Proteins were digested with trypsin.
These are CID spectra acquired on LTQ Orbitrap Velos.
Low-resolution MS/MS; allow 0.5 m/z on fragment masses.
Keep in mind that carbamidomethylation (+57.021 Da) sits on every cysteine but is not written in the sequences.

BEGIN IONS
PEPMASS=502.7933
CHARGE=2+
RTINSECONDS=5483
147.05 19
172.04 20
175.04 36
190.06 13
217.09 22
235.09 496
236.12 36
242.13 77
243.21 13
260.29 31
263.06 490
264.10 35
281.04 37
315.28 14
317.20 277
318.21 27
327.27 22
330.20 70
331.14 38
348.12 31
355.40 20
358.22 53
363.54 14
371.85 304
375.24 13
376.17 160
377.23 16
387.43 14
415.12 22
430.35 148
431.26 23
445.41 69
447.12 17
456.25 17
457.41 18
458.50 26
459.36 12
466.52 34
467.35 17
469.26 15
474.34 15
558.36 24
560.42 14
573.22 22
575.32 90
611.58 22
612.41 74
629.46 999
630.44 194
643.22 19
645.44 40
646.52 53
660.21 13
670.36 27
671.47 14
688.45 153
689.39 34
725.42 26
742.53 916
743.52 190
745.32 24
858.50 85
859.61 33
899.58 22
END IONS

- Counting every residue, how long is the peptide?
  Its length is 9 residues.

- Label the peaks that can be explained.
  260.29 -> y2 +LK, 317.20 -> y3 +G, 430.35 -> y4 +L, 629.46 -> y6 +QA, 742.53 -> y7 +I, 371.85 -> y7++, 445.41 -> y8++ +F, 263.06 -> b2 +DF, 376.17 -> b3 +I, 575.32 -> b5 +QA, 688.45 -> b6 +L, 745.32 -> b7 +G, 858.50 -> b8 +L, 612.41 -> y6-NH3, 725.42 -> y7-NH3, 358.22 -> b3-H2O, 558.36 -> b5-NH3, 670.36 -> b6-H2O, 235.09 -> a2, 377.23 -> b3 isotope, 431.26 -> y4 isotope, 630.44 -> y6 isotope, 671.47 -> b6-H2O isotope, 689.39 -> b6 isotope, 743.52 -> y7 isotope, 859.61 -> b8 isotope

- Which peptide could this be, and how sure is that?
  DFIQALGLK
Assignment confidence: 0.99

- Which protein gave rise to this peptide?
  Uncharacterized protein (mhp493, Q600G2, Mesomycoplasma hyopneumoniae), residues 1474 to 1482.

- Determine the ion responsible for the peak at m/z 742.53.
  The signal at m/z 742.53 corresponds to y7, namely the last 7 residues (IQALGLK), charge 1+.